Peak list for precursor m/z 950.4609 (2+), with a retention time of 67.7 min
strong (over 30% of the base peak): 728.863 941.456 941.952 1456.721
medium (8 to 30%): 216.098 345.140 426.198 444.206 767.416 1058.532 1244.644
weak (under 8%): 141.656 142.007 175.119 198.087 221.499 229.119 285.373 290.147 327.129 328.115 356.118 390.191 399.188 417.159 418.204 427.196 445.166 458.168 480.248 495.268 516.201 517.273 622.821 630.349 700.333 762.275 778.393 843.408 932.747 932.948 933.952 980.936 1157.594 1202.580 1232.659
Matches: {"QSEVPDSVYQHLVQDR": "99%"}
Mods: none; Monoisotopic mass: 1898.9123 Da; Precursor mass error: -2.6 ppm; Backbone bonds with an ion: 12 of 15; Protein match: Arginine-glutamic acid dipeptide repeats protein (RERE, Q9P2R6)
Annotated peaks:
y1 175.119
b2-H2O 198.087
b2 216.098
internal EV 229.119
y2 290.147
b3-H2O 327.129
b3-NH3 328.115
b3 345.140
internal VPDS 399.188
y3 418.204
b4-H2O 426.198
b4 444.206
y4 517.273
y10++ 622.821
y5 630.349
y12++ 728.863
y6 767.416
y13++ 778.393
precursor-H2O++ 941.456
precursor-NH3++ 941.952
y8 1058.532
y9 1157.594
y10 1244.644
y12 1456.721

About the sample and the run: The sample under study is from Homo sapiens. Experimental condition: strain: U2OS; extract: His10-SUMO-2 conjugate purification (denaturing). The proteins were cleaved with trypsin. Fragmentation = HCD.